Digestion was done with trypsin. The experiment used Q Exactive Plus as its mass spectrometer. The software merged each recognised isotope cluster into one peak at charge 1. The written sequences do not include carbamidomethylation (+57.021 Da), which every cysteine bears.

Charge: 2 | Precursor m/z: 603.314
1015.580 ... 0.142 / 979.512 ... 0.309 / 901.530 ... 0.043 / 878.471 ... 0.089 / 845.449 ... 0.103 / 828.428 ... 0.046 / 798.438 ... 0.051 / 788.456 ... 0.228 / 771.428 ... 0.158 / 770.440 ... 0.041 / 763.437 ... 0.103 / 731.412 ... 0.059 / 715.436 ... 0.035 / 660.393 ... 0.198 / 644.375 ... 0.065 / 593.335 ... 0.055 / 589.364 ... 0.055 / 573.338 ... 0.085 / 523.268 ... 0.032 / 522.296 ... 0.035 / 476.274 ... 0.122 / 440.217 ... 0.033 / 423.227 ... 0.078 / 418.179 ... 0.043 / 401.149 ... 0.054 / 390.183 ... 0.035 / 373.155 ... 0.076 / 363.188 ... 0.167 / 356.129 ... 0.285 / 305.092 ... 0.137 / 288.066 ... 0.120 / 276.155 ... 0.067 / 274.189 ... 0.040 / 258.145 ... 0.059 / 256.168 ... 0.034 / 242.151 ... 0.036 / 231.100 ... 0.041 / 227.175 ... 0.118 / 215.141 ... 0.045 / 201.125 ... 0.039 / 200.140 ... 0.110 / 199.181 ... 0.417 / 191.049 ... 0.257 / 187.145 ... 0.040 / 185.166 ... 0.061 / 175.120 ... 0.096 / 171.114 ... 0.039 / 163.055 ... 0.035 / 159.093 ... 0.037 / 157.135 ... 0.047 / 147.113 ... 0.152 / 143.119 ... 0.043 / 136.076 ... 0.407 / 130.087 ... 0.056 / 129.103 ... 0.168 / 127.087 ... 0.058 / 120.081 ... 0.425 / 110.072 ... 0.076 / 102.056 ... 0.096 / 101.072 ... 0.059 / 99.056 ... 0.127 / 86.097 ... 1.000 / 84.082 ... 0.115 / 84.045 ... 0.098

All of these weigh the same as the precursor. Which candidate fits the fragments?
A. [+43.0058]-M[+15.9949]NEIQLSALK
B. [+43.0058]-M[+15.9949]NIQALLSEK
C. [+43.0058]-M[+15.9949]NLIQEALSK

B, sequence [+43.0058]-M[+15.9949]NIQALLSEK. Matching b and y ions: 5 for A, 12 for B and 7 for C.

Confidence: fairly high
What each peak is:
84.045 → imm E-H2O
84.082 → imm K-NH3
86.097 → imm L/I
101.072 → imm Q
102.056 → imm E
129.103 → y1-H2O
130.087 → y1-NH3
147.113 → y1
163.055 → a1
191.049 → b1
199.181 → int LL-CO
201.125 → int LS
227.175 → int LL
242.151 → int IQ
258.145 → y2-H2O
276.155 → y2
288.066 → b2-NH3
305.092 → b2
363.188 → y3
390.183 → a3
401.149 → b3-NH3
418.179 → b3
476.274 → y4
589.364 → y5
660.393 → y6
770.440 → y7-H2O
771.428 → y7-NH3
788.456 → y7
901.530 → y8
1015.580 → y9